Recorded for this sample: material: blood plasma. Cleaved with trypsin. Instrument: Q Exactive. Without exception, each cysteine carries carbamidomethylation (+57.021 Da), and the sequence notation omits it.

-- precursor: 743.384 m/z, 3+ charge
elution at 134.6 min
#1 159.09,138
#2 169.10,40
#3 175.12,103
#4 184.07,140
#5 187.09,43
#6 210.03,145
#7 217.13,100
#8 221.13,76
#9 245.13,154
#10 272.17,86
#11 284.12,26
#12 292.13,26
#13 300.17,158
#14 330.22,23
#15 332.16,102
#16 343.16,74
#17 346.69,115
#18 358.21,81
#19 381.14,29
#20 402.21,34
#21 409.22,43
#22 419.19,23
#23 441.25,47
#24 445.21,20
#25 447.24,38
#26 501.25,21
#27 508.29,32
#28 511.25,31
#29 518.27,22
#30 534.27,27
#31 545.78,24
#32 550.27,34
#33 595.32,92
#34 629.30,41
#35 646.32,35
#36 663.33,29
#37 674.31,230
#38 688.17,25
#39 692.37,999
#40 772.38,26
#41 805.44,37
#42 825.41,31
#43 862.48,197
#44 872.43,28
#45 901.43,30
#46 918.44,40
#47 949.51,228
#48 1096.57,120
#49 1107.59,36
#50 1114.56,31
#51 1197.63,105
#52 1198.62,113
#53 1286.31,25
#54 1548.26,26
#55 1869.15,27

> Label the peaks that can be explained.
175.12 y1 +R, 409.22 y3 +SF, 508.29 y4 +V, 595.32 y5 +S, 692.37 y6 +P, 346.69 y6(2+), 805.44 y7 +I, 862.48 y8 +G, 949.51 y9 +S, 1096.57 y10 +F, 1197.63 y11 +T, 343.16 b3 +LND, 511.25 b5 +PA, 674.31 b6 +Y, 918.44 b8 +PF, 1114.56 b10-H2O, 646.32 a6, 169.10 internal PA, 217.13 internal PF-CO, 245.13 internal PF, 284.12 internal DPA, 292.13 internal FSG, 332.16 internal PAY, 358.21 internal PFI, 1198.62 y11 iso1

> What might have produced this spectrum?
LNDPAYPFITFSGIPSVSFR
Estimated confidence: 0.99